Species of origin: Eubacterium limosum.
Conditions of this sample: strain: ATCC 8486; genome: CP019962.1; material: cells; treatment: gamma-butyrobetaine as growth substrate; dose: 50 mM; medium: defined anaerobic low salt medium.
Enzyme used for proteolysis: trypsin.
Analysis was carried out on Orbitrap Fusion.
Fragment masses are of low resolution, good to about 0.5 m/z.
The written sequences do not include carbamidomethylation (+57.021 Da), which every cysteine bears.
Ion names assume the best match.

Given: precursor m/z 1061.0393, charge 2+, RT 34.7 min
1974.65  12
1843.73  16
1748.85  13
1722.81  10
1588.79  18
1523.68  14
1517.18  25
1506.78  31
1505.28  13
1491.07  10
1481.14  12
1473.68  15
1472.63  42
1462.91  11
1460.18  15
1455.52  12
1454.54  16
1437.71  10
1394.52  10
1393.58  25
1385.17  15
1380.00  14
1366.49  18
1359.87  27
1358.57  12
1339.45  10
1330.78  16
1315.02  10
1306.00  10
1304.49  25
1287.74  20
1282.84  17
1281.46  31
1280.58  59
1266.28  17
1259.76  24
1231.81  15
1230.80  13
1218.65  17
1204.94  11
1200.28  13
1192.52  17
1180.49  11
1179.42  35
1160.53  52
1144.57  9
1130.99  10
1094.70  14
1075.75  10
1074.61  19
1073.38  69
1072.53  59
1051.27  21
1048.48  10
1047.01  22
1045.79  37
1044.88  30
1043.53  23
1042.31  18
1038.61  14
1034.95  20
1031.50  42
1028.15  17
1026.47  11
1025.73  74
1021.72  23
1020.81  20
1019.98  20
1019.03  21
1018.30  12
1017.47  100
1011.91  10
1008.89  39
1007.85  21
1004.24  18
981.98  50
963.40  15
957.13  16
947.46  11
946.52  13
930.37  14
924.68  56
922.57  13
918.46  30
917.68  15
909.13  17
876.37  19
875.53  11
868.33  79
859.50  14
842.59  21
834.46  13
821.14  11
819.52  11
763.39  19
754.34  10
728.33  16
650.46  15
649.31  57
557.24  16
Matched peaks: 649.31 = y5, 650.46 = y5 isotope, 728.33 = b7, 763.39 = y6, 834.46 = y7, 1144.57 = a11, 1179.42 = y10, 1180.49 = y10 isotope, 1280.58 = y11, 1281.46 = y11 isotope, 1358.57 = b13, 1393.58 = y12, 1394.52 = y12 isotope, 1472.63 = b14, 1473.68 = b14 isotope, 1506.78 = y13, 1843.73 = b17-H2O
Likeliest peptide: ISEITALITDDDANPEYIK
Reliability: 99%
Runners-up: none
PTMs: none
Elemental formula: C93H149N21O35
Monoisotopic mass: 2120.0525 Da
Precursor mass error: +5.4 ppm
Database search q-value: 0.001
Taxon: Eubacterium limosum